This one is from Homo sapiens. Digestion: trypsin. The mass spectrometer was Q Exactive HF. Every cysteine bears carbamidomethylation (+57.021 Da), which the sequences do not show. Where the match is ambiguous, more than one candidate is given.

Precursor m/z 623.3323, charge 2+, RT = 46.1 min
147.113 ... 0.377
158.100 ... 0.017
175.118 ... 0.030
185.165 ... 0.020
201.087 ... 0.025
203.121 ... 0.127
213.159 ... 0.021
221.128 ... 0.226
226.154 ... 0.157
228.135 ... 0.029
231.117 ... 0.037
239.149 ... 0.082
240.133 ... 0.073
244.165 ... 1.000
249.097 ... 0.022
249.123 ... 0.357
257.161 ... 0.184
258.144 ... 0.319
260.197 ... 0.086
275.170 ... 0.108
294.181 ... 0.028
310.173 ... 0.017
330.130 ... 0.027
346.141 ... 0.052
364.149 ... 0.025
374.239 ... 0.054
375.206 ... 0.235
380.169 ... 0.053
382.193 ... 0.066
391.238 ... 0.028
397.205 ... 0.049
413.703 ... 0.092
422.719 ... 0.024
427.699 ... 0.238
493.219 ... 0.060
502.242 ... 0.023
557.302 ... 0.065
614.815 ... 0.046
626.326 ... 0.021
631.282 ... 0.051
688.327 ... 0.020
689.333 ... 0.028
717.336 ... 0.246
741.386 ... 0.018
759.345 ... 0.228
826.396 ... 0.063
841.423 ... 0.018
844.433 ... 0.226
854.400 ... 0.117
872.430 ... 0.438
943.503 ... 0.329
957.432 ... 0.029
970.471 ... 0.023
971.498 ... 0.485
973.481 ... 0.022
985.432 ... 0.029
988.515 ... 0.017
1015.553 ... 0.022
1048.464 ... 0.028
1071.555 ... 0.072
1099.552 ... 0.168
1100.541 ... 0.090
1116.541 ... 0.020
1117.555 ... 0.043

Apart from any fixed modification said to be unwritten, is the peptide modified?
No, nothing to report.

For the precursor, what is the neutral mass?
1244.650 Da, the result of (m/z minus 1.00728) times 2.

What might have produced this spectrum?
* MVDREQLVQK (confidence 99%)

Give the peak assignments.
m/z 147.113: y(1)
m/z 275.170: y(2)
m/z 374.239: y(3)
m/z 1015.553: y(8)
m/z 231.117: b(2)
m/z 346.141: b(3)
m/z 502.242: b(4)
m/z 631.282: b(5)
m/z 759.345: b(6)
m/z 380.169: b(6)^2+
m/z 872.430: b(7)
m/z 971.498: b(8)
m/z 1099.552: b(9)
m/z 257.161: y(2)-H2O
m/z 258.144: y(2)-NH3
m/z 203.121: a(2)
m/z 844.433: a(7)
m/z 943.503: a(8)
m/z 1071.555: a(9)
m/z 614.815: prec-NH3^2+

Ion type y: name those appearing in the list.
y1, y2, y3 and y8.

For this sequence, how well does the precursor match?
The calculated m/z equals 623.3346; accordingly, the error equals -3.7 ppm.

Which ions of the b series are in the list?
b2, b3, b4, b5, b6, b7, b8 and b9.